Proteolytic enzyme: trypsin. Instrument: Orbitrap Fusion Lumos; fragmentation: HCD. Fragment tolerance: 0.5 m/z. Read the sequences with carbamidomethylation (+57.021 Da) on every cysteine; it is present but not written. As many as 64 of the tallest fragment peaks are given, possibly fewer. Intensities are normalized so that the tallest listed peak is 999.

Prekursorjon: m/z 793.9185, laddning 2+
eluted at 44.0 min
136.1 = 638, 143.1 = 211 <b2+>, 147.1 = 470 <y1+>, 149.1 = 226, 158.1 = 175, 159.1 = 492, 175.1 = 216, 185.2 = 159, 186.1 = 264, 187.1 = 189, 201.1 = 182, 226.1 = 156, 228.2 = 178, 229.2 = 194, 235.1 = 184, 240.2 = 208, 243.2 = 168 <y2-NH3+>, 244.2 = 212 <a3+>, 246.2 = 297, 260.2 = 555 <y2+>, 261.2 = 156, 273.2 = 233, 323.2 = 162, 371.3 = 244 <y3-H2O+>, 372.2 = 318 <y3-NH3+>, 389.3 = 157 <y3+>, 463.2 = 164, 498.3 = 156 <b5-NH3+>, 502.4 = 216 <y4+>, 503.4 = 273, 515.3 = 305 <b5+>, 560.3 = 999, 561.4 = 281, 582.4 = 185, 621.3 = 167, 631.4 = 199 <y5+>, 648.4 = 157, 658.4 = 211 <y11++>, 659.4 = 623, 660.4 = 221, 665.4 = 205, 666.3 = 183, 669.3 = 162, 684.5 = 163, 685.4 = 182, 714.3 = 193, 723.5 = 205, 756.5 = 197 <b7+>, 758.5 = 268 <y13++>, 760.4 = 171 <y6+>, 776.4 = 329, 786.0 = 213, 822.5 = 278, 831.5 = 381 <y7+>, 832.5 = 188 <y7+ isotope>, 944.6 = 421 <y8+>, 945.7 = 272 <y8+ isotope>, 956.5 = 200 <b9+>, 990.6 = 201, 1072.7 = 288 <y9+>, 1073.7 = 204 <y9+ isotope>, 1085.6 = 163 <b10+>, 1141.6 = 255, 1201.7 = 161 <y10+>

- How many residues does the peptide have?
  A total of 14 residues.

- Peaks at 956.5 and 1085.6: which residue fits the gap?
  Between the peaks lies a gap of 129.1, matching glutamate (E), for which the residue mass is 129.0.

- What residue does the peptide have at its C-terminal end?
  The residue is lysine (K).

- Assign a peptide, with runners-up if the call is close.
  AAENEKLAEELELK
Confidence in the match: 99%